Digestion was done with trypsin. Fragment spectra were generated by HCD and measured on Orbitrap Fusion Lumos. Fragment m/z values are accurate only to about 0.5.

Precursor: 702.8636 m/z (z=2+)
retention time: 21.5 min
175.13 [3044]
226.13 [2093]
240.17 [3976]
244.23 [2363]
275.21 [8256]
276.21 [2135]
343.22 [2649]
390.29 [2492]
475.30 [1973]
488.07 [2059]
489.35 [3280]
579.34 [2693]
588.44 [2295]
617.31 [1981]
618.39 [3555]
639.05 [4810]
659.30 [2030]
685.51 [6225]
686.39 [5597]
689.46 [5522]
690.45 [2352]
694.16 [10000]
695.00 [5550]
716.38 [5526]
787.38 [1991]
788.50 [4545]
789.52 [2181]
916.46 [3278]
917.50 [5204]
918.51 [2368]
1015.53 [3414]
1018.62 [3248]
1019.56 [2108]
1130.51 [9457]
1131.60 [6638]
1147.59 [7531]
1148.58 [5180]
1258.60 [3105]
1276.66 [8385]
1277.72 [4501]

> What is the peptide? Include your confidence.
#1 KEETEVAEVDKK | near certain, 99%

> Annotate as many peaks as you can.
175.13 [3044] unassigned
226.13 [2093] unassigned
240.17 [3976] b2-H2O
244.23 [2363] unassigned
275.21 [8256] y2
276.21 [2135] unassigned
343.22 [2649] unassigned
390.29 [2492] y3
475.30 [1973] unassigned
488.07 [2059] unassigned
489.35 [3280] y4
579.34 [2693] unassigned
588.44 [2295] unassigned
617.31 [1981] b5
618.39 [3555] y5
639.05 [4810] y11^2
659.30 [2030] unassigned
685.51 [6225] unassigned
686.39 [5597] unassigned
689.46 [5522] y6
690.45 [2352] y6 M+1
694.16 [10000] precursor-H2O^2
695.00 [5550] unassigned
716.38 [5526] b6
787.38 [1991] b7
788.50 [4545] y7
789.52 [2181] y7 M+1
916.46 [3278] b8
917.50 [5204] y8
918.51 [2368] y8 M+1
1015.53 [3414] b9
1018.62 [3248] y9
1019.56 [2108] y9 M+1
1130.51 [9457] b10
1131.60 [6638] b10 M+1
1147.59 [7531] y10
1148.58 [5180] y10 M+1
1258.60 [3105] b11
1276.66 [8385] y11
1277.72 [4501] y11 M+1

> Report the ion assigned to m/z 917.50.
Ion: y8. m/z: 917.50. Corresponds to the last 8 residues (EVAEVDKK), charge 1+.

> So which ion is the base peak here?
The signal at m/z 694.16 corresponds to precursor-H2O^2, namely the whole peptide after loss of water.

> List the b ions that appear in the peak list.
b5, b6, b7, b8, b9, b10 and b11.

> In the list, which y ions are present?
y2, y3, y4, y5, y6, y7, y8, y9, y10 and y11.